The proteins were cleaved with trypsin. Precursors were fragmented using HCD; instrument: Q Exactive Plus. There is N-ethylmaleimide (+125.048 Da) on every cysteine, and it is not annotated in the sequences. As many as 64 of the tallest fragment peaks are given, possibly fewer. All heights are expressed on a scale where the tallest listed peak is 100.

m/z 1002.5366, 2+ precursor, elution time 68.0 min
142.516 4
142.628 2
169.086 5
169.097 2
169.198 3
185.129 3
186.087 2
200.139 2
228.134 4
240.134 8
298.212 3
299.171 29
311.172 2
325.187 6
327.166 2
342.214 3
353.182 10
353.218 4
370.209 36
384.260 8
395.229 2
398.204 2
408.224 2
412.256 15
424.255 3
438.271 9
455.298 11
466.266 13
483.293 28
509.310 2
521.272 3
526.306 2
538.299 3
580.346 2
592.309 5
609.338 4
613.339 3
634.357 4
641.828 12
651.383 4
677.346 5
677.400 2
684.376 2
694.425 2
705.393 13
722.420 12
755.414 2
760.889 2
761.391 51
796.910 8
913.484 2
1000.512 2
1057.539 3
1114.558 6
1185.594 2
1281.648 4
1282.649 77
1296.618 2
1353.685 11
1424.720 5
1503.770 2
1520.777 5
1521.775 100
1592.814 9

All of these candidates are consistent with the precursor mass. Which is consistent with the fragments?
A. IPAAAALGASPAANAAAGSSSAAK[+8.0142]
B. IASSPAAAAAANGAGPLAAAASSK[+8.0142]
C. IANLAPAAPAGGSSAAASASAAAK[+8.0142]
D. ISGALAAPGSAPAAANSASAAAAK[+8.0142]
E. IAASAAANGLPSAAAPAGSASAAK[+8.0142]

Final answer: C, IANLAPAAPAGGSSAAASASAAAK[+8.0142].

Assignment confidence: near certain, 99%
What each peak is:
mz,ion
169.097,internal-AP
185.129,b(2)
186.087,internal-AN
200.139,internal-NL-28
228.134,internal-NL
240.134,internal-APA
299.171,b(3)
311.172,internal-APAA
353.218,internal-LAPA
370.209,internal-ANLA
384.260,a(4)
395.229,b(4)-17
408.224,internal-PAAPA
412.256,b(4)
455.298,a(5)
466.266,b(5)-17
483.293,b(5)
526.306,y(6)
580.346,b(6)
613.339,y(7)
634.357,b(7)-17
641.828,y(16)^2
651.383,b(7)
677.346,y(17)^2
684.376,y(8)
694.425,a(8)
705.393,b(8)-17
722.420,b(8)
755.414,y(9)
761.391,y(19)^2
796.910,y(20)^2
913.484,y(11)
1000.512,y(12)
1057.539,y(13)
1114.558,y(14)
1185.594,y(15)
1282.649,y(16)
1353.685,y(17)
1424.720,y(18)
1503.770,y(19)-18
1521.775,y(19)
1592.814,y(20)